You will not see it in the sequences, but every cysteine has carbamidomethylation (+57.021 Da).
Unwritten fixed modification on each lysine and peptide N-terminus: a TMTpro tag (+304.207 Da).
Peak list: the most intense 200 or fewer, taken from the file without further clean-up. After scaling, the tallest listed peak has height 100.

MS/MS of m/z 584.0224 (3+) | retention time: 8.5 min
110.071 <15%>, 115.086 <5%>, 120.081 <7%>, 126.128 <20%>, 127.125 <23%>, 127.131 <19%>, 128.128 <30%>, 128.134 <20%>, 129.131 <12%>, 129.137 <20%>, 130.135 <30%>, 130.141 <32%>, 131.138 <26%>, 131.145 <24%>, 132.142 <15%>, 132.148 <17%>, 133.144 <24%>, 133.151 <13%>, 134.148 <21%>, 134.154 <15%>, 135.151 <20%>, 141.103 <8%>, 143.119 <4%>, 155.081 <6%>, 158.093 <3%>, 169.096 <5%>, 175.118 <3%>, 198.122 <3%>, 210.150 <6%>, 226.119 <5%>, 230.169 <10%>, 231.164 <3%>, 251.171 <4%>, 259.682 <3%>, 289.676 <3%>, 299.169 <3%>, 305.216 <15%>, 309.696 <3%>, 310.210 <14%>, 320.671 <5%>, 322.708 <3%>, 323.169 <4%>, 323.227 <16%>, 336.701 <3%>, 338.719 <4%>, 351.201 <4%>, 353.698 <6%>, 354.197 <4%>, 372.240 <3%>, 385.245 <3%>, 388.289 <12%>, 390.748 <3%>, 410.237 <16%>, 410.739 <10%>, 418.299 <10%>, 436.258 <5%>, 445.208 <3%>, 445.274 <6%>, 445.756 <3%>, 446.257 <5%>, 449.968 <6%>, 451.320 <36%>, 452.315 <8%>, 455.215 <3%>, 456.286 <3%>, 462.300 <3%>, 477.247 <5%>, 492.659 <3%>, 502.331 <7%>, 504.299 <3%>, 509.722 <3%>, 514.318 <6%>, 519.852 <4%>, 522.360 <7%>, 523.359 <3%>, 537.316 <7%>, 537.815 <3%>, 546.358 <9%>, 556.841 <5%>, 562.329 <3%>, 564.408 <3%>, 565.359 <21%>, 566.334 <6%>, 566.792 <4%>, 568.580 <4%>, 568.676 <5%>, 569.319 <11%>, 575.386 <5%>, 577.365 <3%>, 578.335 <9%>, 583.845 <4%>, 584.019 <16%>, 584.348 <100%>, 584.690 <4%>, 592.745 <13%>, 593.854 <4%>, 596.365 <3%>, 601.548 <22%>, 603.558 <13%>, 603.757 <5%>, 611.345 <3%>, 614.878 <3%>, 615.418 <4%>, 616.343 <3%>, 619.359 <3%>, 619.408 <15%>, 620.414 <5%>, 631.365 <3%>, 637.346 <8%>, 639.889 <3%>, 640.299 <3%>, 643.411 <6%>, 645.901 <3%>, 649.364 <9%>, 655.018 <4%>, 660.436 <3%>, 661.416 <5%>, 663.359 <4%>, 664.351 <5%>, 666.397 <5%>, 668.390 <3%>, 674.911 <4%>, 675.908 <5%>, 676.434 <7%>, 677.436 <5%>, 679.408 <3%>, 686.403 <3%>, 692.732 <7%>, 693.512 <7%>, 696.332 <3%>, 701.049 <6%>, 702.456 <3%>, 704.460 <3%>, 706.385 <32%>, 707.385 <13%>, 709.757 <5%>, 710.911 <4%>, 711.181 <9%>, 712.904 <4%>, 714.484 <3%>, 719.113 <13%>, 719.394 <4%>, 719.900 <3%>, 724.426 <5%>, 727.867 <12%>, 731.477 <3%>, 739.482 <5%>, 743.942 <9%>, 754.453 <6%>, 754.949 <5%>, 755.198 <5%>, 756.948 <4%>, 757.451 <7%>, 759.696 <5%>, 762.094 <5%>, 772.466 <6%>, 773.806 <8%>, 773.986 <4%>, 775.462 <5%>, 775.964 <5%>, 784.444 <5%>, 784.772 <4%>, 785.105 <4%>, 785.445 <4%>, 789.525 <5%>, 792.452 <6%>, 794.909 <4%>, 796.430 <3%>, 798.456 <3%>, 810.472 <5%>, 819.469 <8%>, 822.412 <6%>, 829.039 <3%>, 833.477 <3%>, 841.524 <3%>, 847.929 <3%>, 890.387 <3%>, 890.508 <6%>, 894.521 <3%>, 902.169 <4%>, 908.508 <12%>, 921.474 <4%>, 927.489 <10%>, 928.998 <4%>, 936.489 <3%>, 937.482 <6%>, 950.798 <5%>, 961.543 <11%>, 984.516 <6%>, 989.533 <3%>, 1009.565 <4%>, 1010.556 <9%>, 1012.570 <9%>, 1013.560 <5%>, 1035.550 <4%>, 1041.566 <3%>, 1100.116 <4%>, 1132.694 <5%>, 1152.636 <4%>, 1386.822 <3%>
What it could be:
#1 MAAAGIAAIGPAK (99%)
Precursor mass error: -0.8 ppm | Explained intensity: 40% | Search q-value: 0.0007 | Source protein: Microtubule-associated protein 1B (MAP1B, P46821) | Location: 809-821 | Order not fixed by the main ion series: none
Assignments: 451.32 y1, 706.39 b5, 130.14 reporter ion, 128.13 reporter ion, 130.14 reporter ion, 131.14 reporter ion, 133.14 reporter ion, 131.15 reporter ion, 127.13 reporter ion, 134.15 reporter ion, 129.14 reporter ion, 126.13 reporter ion, 128.13 reporter ion, 135.15 reporter ion, 127.13 reporter ion, 132.15 reporter ion, 584.02 parent^3+, 619.41 y3, 305.22 tag ion, 134.15 reporter ion, 132.14 reporter ion, 310.21 y3^2+, 707.39 b5 isotope, 133.15 reporter ion, 129.13 reporter ion, 961.54 b8, 649.36 b4, 578.34 b3, 819.47 b6, 676.43 y4, 522.36 y2, 890.51 b7, 514.32 y8-NH3^2+, 436.26 b1, 789.53 y5, 620.41 y3 isotope, 677.44 y4 isotope, 226.12 internal GPA, 338.72 y4^2+, 631.37 b4-H2O, 523.36 y2 isotope

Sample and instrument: The sample derives from Homo sapiens. The sample: run type: fraction series; material: spinal cord tissue; extract: high-pH reversed-phase peptide fraction; fraction: 28. Enzyme used for proteolysis: trypsin. The mass spectrometer used was Orbitrap Astral, with HCD as the fragmentation method.